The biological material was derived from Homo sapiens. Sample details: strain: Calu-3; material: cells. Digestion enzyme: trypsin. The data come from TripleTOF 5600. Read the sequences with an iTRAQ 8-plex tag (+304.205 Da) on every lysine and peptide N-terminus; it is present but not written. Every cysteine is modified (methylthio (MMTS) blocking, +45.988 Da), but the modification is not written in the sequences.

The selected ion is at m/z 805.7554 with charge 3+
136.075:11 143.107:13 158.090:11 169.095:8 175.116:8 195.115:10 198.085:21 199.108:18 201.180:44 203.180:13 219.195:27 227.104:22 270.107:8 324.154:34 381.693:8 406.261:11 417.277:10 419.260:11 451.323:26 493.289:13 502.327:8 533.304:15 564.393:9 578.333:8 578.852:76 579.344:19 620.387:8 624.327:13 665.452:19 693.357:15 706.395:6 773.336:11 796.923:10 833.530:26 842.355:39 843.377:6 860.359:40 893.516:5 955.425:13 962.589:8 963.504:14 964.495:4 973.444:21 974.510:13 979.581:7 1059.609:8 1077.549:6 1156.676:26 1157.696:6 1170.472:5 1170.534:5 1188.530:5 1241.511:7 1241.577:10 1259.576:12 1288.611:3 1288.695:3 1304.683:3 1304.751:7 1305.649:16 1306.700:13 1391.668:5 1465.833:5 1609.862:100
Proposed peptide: TSMCSIQSAPPEPATLK (confidence 99%)
Elemental formula: C89[13C]14H175N25[15N]2O32S3
Theoretical neutral mass: 2414.2469 Da
Mass error: -1.0 ppm
Intensity explained: 43%
Bond coverage: 13 of 16
Precursor neutral mass: 2414.244 Da
Order not fixed by the main ion series: Q7-S8, P13-A14
Matched peaks:
int. PPE 324.154
b1 406.261
y5++ 417.277
y1 451.323
b2 493.289
y2 564.393
y8++ 578.852
b3 624.327
y3 665.452
b4 773.336
y5 833.530
b5-H2O 842.355
b5 860.359
b6-H2O 955.425
y6 962.589
b6 973.444
y8 1156.676
b8-H2O 1170.534
b8 1188.530
b9-H2O 1241.577
b9 1259.576